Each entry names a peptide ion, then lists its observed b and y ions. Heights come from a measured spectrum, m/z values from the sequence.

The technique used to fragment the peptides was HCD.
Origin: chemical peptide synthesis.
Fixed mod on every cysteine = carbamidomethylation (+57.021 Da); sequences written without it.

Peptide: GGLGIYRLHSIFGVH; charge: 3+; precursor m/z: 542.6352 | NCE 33
mass:156.077, abundance:100, assignment:y1
mass:699.886, abundance:34, assignment:y12^2+
mass:614.833, abundance:15, assignment:y10^2+
mass:285.156, abundance:12, assignment:b4
mass:459.235, abundance:12, assignment:y4
mass:527.793, abundance:10, assignment:b10^2+
mass:312.167, abundance:9, assignment:y3
mass:228.134, abundance:7, assignment:b3
mass:659.351, abundance:7, assignment:y6
mass:255.145, abundance:6, assignment:y2
mass:484.277, abundance:6, assignment:b9^2+
mass:671.375, abundance:6, assignment:y11^2+
mass:115.050, abundance:3, assignment:b2
mass:533.301, abundance:3, assignment:y9^2+
mass:572.319, abundance:3, assignment:y5
mass:686.380, abundance:3, assignment:b13^2+
mass:398.709, abundance:2, assignment:y7^2+
mass:584.335, abundance:2, assignment:b11^2+
mass:717.404, abundance:2, assignment:b7
mass:756.428, abundance:2, assignment:y13^2+
mass:830.488, abundance:2, assignment:b8
mass:398.240, abundance:1, assignment:b5
mass:657.870, abundance:1, assignment:b12^2+
mass:796.410, abundance:1, assignment:y7

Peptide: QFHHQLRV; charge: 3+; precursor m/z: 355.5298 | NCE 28
mass:515.330, abundance:100, assignment:y4
mass:326.698, abundance:60, assignment:y5^2+
mass:652.389, abundance:53, assignment:y5
mass:387.271, abundance:49, assignment:y3
mass:395.228, abundance:49, assignment:y6^2+
mass:274.187, abundance:16, assignment:y2
mass:275.630, abundance:9, assignment:b4^2+
mass:468.762, abundance:9, assignment:y7^2+
mass:118.086, abundance:4, assignment:y1
mass:413.193, abundance:4, assignment:b3
mass:474.252, abundance:4, assignment:b7^2+
mass:550.252, abundance:4, assignment:b4

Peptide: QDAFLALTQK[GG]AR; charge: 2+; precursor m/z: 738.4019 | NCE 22
mass:901.521, abundance:100, assignment:y7
mass:717.400, abundance:77, assignment:y5
mass:830.484, abundance:76, assignment:y6
mass:1014.605, abundance:50, assignment:y8
mass:616.353, abundance:30, assignment:y4
mass:462.198, abundance:29, assignment:b4
mass:575.282, abundance:24, assignment:b5
mass:1161.674, abundance:22, assignment:y9
mass:759.404, abundance:21, assignment:b7
mass:315.130, abundance:20, assignment:b3
mass:646.320, abundance:20, assignment:b6
mass:1232.711, abundance:14, assignment:y10
mass:175.119, abundance:13, assignment:y1
mass:488.294, abundance:13, assignment:y3
mass:244.093, abundance:11, assignment:b2
mass:616.859, abundance:11, assignment:y10^2+
mass:246.156, abundance:10, assignment:y2
mass:860.451, abundance:6, assignment:b8
mass:1230.648, abundance:6, assignment:b10
mass:1301.685, abundance:6, assignment:b11
mass:988.510, abundance:5, assignment:b9
mass:507.806, abundance:4, assignment:y8^2+

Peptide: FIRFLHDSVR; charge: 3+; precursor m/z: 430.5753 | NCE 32
mass:476.246, abundance:100, assignment:y4
mass:361.219, abundance:58, assignment:y3
mass:677.413, abundance:43, assignment:b5
mass:175.119, abundance:38, assignment:y1
mass:307.156, abundance:34, assignment:y5^2+
mass:613.305, abundance:27, assignment:y5
mass:564.329, abundance:26, assignment:b4
mass:417.261, abundance:25, assignment:b3
mass:571.825, abundance:25, assignment:y9^2+
mass:515.283, abundance:22, assignment:y8^2+
mass:407.740, abundance:10, assignment:b6^2+
mass:465.253, abundance:9, assignment:b7^2+
mass:274.187, abundance:5, assignment:y2
mass:508.769, abundance:4, assignment:b8^2+
mass:261.160, abundance:3, assignment:b2
mass:726.389, abundance:3, assignment:y6
mass:873.458, abundance:3, assignment:y7
mass:209.134, abundance:2, assignment:b3^2+
mass:437.233, abundance:2, assignment:y7^2+
mass:363.698, abundance:1, assignment:y6^2+

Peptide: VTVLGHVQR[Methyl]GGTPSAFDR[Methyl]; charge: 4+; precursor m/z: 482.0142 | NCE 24
mass:609.327, abundance:100, assignment:y17^3+
mass:575.645, abundance:92, assignment:y16^3+
mass:542.622, abundance:28, assignment:y15^3+
mass:610.349, abundance:21, assignment:b12^2+
mass:201.123, abundance:20, assignment:b2
mass:504.927, abundance:16, assignment:y14^3+
mass:756.887, abundance:16, assignment:y14^2+
mass:451.230, abundance:15, assignment:y3
mass:522.267, abundance:11, assignment:y4
mass:813.429, abundance:9, assignment:y15^2+
mass:353.680, abundance:8, assignment:y6^2+
mass:702.391, abundance:8, assignment:b14^2+
mass:659.847, abundance:7, assignment:y12^2+
mass:485.920, abundance:6, assignment:y13^3+
mass:304.162, abundance:5, assignment:y2
mass:189.135, abundance:4, assignment:y1
mass:226.119, abundance:4, assignment:y3^2+
mass:706.352, abundance:4, assignment:y6
mass:728.376, abundance:3, assignment:y13^2+
mass:737.910, abundance:3, assignment:b15^2+
mass:261.637, abundance:2, assignment:y4^2+
mass:407.235, abundance:2, assignment:b12^3+
mass:468.597, abundance:1, assignment:b14^3+
mass:546.283, abundance:1, assignment:y10^2+
mass:607.356, abundance:1, assignment:b6